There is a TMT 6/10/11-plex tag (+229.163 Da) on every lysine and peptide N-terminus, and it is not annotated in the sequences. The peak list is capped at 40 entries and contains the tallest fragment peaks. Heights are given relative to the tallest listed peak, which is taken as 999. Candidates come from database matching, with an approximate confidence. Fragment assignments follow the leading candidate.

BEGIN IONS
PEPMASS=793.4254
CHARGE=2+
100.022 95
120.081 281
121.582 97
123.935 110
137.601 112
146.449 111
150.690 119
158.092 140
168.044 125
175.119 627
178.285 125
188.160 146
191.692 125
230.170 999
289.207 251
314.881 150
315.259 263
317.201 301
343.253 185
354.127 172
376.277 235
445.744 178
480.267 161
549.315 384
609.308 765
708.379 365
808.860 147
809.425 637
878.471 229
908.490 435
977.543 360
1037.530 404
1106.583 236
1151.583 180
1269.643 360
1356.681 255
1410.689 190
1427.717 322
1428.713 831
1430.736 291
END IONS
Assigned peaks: 120.081 is immonium F; 158.092 is y(1)-NH3; 175.119 is y(1); 230.170 is whole tag; 289.207 is a(1); 317.201 is b(1); 480.267 is b(2); 549.315 is y(4); 609.308 is b(3); 708.379 is b(4); 809.425 is b(5); 878.471 is y(7); 908.490 is b(6); 977.543 is y(8); 1037.530 is b(7); 1106.583 is y(9); 1151.583 is b(8); 1269.643 is y(10)
Candidate sequences:
1) SYEVTVENFLR (99%)
Precursor mass error: +0.7 ppm | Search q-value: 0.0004 | From protein: GPI-anchor transamidase (PIGK, A0A8C0PPF7) | Residues: 124-134 | Neutral mass: 1584.836 Da | Residues whose order the peaks leave open: F9-L10

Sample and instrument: The sample was obtained from Canis lupus familiaris. Experimental condition: strain: MDCK-II. Protease used: trypsin. Which instrument? Orbitrap Fusion Lumos.